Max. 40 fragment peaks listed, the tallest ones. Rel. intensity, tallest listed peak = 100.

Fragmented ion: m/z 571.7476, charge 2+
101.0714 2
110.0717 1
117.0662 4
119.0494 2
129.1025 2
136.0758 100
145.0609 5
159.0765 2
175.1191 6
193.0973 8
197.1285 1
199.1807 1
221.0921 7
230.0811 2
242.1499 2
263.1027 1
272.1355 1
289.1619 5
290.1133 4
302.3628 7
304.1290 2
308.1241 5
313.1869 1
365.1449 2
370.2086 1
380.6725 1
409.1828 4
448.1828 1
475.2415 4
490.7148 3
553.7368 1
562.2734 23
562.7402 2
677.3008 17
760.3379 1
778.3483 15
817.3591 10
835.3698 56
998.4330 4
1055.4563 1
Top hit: SGYGTDSWNR
Estimated probability: 0.99
Elemental formula: C48H67N15O18; Calculated monoisotopic mass: 1141.4789 Da; Error: +1.6 ppm; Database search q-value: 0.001; Precursor neutral mass: 1141.481 Da; Residues the ladder does not order: none
Fragment matches:
  175.1191 y1
  289.1619 y2
  475.2415 y3
  562.2734 y4
  677.3008 y5
  778.3483 y6
  835.3698 y7
  998.4330 y8
  1055.4563 y9
  145.0609 b2
  308.1241 b3
  365.1449 b4
  272.1355 y2-17
  760.3379 y6-18
  380.6725 y6-18^2+
  817.3591 y7-18
  409.1828 y7-18^2+
  490.7148 y8-18^2+
  290.1133 b3-18
  448.1828 b5-18
  117.0662 a2
  562.7402 precursor-18^2+
  159.0765 int(GT)
  193.0973 int(GY-28)
  221.0921 int(GY)
  136.0758 imm Y

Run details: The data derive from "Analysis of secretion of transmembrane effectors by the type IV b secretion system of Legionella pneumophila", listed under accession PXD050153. organism=Legionella pneumophila. Digest: trypsin. Measured on Q Exactive (HCD).